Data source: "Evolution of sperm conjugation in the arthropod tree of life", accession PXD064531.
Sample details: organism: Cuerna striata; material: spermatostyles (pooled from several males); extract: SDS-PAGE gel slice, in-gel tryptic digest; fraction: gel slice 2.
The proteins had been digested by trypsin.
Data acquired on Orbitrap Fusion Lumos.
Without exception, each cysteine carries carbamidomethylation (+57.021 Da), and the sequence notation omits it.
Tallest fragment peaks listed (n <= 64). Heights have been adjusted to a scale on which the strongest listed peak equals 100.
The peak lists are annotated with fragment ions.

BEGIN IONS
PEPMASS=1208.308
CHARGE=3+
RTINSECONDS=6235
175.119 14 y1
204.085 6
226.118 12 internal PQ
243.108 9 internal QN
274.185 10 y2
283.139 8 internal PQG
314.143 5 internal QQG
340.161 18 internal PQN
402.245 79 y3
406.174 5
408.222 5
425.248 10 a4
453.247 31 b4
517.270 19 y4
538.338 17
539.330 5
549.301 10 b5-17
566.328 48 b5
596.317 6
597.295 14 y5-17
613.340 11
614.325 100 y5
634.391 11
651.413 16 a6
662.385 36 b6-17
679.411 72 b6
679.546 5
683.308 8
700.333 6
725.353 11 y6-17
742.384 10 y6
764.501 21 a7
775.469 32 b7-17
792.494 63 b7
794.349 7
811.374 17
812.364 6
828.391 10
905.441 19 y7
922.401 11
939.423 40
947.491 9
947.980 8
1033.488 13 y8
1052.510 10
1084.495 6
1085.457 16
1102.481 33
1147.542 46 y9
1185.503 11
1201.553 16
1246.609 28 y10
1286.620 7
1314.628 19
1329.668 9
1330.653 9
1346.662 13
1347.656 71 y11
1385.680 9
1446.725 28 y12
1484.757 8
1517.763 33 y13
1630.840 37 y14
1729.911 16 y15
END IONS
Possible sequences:
1. LPQNLLLPQGSQQGQQYVLAVTVNQYQPN(deam)QVR (prob. 0.95)
Calculated monoisotopic mass: 3621.8903 Da
Explained intensity: 72%
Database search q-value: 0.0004
Protein match: Hemocyanin C-terminal domain-containing protein (g.40488, A0A1B6G827)
Protein positions: 114-145
Order taken from the database: L1-N4, P8-Y17